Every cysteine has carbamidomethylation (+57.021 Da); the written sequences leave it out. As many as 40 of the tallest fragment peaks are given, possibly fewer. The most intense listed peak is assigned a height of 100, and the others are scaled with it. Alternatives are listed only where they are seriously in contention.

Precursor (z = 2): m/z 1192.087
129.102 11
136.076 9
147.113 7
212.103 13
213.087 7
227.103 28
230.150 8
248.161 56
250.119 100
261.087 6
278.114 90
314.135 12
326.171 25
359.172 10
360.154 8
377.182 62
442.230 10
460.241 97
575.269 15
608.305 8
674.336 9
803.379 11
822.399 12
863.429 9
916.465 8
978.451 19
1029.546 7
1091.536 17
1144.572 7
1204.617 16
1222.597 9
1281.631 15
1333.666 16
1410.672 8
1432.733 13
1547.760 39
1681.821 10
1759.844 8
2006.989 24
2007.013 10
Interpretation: NYVPEVSALEHDIIEVDPDTK
Assignment confidence: 99%
Modified residues: none | Formula: C105H163N25O38 | Bond coverage: 14 of 20 | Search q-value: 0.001 | Neutral mass: 2382.159 Da | Peptide ends: one end was not made by the enzyme | Order taken from the database: N1-Y2, P4-V6, S7-L9, P18-D19
Assigned peaks: y1-H2O at 129.10, immonium Y at 136.08, y1 at 147.11, internal-DP at 213.09, internal-PE at 227.10, y2-H2O at 230.15, y2 at 248.16, a2 at 250.12, b2-NH3 at 261.09, b2 at 278.11, internal-PDT at 314.14, internal-VPE at 326.17, b3-H2O at 359.17, b3-NH3 at 360.15, b3 at 377.18, y4-H2O at 442.23, y4 at 460.24, y5 at 575.27, y6 at 674.34, y7 at 803.38, y8 at 916.47, y9 at 1029.55, y10 at 1144.57, y11 at 1281.63, y12 at 1410.67, y15 at 1681.82, y18 at 2006.99

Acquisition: Species in the dataset: Spodoptera frugiperda and Trichoplusia ni. Sample conditions: strain: Sf21; material: cells; extract: tryptic peptides, high pH reversed-phase prefractionated; method: MaxQuant Andromeda peak list, HCD FTMS. Protein cleavage by trypsin. Fragment peaks have been charge-reduced to 1+ wherever their charge could be determined.